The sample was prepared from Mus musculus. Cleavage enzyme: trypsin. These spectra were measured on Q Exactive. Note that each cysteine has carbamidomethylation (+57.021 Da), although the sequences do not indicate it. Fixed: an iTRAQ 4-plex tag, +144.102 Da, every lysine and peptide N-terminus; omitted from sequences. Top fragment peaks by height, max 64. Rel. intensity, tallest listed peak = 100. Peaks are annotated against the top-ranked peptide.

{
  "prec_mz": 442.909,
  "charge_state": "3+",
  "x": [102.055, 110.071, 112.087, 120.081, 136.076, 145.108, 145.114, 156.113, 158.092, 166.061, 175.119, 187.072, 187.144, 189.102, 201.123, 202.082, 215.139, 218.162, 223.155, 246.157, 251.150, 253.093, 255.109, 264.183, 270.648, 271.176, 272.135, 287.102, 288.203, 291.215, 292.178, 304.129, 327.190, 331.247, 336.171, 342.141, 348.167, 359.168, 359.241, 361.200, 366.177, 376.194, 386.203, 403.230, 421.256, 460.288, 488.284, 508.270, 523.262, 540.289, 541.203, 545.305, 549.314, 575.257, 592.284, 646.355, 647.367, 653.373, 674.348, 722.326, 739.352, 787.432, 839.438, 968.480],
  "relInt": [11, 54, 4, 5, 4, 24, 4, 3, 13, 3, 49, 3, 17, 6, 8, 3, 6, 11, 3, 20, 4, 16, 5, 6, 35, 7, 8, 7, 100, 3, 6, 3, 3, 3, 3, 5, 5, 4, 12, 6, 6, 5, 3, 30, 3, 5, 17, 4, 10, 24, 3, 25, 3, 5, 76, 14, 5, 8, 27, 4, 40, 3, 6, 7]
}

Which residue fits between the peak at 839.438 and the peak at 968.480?
The spacing of 129.042 matches glutamate (E), whose residue mass is 129.043.

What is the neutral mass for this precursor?
Applying (m/z − 1.00728) × 3 yields 1325.705 Da.

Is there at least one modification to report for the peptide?
None.

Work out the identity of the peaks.
175.119 is y1+; 288.203 is y2+; 403.230 is y3+; 540.289 is y4+; 270.648 is y4++; 653.373 is y5+; 327.190 is y5++; 839.438 is y7+; 968.480 is y8+; 246.157 is b1+; 359.241 is b2+; 488.284 is b3+; 545.305 is b4+; 674.348 is b5+; 787.432 is b6+; 158.092 is y1-NH3+; 271.176 is y2-NH3+; 386.203 is y3-NH3+; 523.262 is y4-NH3+; 218.162 is a1+; 331.247 is a2+; 460.288 is a3+; 646.355 is a5+; 187.072 is int. EG; 223.155 is int. LH-CO; 251.150 is int. LH; 253.093 is int. HD; 366.177 is int. LHD; 102.055 is imm(E); 110.071 is imm(H); 112.087 is imm(R-NH3); 145.108 is tag ion

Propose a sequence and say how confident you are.
TLEGELHDLR
Estimated confidence: high

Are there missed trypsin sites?
It has none.

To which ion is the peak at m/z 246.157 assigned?
m/z 246.157 = b1+; the first residue (T), charge 1+.

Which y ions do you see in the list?
y1, y2, y3, y4, y5, y7 and y8.

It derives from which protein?
Prelamin-A/C (Lmna, P48678), residues 157 to 166.